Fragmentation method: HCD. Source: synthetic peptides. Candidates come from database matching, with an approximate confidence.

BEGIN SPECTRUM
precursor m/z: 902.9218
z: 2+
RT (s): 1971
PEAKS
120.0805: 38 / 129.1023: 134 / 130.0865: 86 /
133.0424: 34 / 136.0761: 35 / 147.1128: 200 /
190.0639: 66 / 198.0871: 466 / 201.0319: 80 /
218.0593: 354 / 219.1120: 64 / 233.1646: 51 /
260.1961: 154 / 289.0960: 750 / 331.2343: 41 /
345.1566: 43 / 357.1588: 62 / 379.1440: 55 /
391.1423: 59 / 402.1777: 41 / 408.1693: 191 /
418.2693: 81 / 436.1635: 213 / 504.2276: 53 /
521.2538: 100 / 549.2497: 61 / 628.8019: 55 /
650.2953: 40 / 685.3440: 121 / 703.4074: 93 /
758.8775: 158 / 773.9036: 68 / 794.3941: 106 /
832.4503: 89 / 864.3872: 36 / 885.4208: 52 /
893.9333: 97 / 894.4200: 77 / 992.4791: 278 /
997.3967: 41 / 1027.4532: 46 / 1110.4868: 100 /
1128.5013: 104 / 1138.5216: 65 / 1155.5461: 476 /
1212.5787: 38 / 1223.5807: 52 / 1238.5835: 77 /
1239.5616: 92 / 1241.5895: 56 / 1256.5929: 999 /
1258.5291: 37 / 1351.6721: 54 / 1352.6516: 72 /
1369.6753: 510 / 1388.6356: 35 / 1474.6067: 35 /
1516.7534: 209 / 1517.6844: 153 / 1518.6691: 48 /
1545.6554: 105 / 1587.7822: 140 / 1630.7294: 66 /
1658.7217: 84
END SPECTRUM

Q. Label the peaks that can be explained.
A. 147.1128 is y1, 260.1961 is y2, 331.2343 is y3, 418.2693 is y4, 703.4074 is y6, 832.4503 is y7, 992.4791 is y8, 1155.5461 is y9, 1256.5929 is y10, 628.8019 is y10(2+), 1369.6753 is y11, 685.3440 is y11(2+), 1516.7534 is y12, 758.8775 is y12(2+), 1587.7822 is y13, 794.3941 is y13(2+), 218.0593 is b2, 289.0960 is b3, 436.1635 is b4, 549.2497 is b5, 650.2953 is b6, 1258.5291 is b10, 1474.6067 is b12, 1545.6554 is b13, 1658.7217 is b14, 129.1023 is y1-H2O, 130.0865 is y1-NH3, 1138.5216 is y9-NH3, 1238.5835 is y10-H2O, 1239.5616 is y10-NH3, 1351.6721 is y11-H2O, 1352.6516 is y11-NH3, 190.0639 is a2, 408.1693 is a4, 521.2538 is a5, 1630.7294 is a14, 219.1120 is internal AF, 379.1440 is internal C[Carbamidomethyl]AF, 120.0805 is immonium F, 133.0424 is immonium C(cam), 136.0761 is immonium Y

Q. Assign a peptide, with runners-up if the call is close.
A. GC[Carbamidomethyl]AFLTYC[Carbamidomethyl]ERESALK
Conf.: 0.99

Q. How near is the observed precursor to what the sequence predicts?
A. Error +0.4 ppm vs. calculated m/z 902.9215.

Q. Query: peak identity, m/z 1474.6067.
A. m/z 1474.6067, ion b12, the first 12 residues (GCAFLTYCERES), charge 1+.